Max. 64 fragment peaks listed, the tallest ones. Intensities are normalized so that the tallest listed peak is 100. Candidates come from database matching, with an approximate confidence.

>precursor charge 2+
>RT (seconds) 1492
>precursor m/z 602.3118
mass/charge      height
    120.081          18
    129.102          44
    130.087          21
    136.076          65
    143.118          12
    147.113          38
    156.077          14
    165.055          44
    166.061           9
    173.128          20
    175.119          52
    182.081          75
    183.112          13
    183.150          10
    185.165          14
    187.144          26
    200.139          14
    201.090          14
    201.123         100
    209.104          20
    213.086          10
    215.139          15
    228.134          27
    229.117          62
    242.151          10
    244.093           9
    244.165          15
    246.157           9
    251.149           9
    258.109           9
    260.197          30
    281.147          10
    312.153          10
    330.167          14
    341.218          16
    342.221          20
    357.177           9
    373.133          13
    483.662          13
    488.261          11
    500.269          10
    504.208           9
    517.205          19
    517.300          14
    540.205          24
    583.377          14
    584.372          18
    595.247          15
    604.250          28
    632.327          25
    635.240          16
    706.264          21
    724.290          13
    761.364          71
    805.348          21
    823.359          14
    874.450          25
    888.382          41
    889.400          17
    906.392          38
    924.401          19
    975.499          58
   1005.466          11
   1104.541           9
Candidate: VETLEDQELK, 0.99
Modified residues: none
Chemical formula: C51H86N12O21
Theoretical neutral mass: 1202.6030 Da
Precursor mass error: +5.0 ppm
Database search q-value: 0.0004
Assigned peaks:
147.113	y1
260.197	y2
517.300	y4
632.327	y5
761.364	y6
874.450	y7
975.499	y8
488.261	y8 2+
1104.541	y9
229.117	b2
330.167	b3
129.102	y1-H2O
130.087	y1-NH3
500.269	y4-NH3
312.153	b3-H2O
201.123	a2
373.133	internal EDQ

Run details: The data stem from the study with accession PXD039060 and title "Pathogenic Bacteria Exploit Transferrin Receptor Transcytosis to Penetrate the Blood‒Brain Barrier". The specimen is from Homo sapiens. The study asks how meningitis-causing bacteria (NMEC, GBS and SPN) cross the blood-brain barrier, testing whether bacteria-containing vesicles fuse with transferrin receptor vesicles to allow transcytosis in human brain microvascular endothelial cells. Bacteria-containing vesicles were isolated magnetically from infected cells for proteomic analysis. Proteolysis was carried out with trypsin. Measured on Q Exactive HF (HCD).